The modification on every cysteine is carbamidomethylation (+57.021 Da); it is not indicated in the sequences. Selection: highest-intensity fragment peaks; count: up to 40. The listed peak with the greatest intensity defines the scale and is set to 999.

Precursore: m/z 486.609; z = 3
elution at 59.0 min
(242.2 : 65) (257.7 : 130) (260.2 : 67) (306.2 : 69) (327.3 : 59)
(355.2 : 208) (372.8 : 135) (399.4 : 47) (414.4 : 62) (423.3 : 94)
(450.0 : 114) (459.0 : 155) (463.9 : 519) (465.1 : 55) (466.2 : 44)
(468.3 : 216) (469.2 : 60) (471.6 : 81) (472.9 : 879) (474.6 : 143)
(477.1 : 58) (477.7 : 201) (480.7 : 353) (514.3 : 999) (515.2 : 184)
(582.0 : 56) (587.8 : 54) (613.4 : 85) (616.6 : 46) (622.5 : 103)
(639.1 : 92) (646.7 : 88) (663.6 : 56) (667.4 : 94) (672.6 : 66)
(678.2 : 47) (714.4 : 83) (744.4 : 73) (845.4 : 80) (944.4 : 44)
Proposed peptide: LTRFPETVPREL
Certainty: firm, 99%
Not ruled out: -
Modifications: none; Formula: C66H108N18O19; Backbone bonds with an ion: 4 of 11; Observed mass: 1456.805 Da; Residues whose order the peaks leave open: L1-T2, R3-E6, P9-L12
Matched peaks: y4 514.3 | b8++ 472.9 | b8-H2O++ 463.9 | precursor-H2O+++ 480.7 | y4 13C 515.2 | b6++ 372.8 | y4++ 257.7 | y10++ 622.5 | b7++ 423.3 | y5 613.4 | y6 714.4 | b7 845.4 | b6 744.4 | b8 944.4

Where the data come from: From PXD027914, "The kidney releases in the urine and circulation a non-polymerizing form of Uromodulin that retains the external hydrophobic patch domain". Material from Homo sapiens was analysed. Conditions of this sample: method: Orbitrap Fusion Lumos, chymotrypsin digest, CID. Digestion of the proteins employed chymotrypsin. The peptide ions were fragmented by CID. MS2 resolution: low (0.5 m/z tolerance).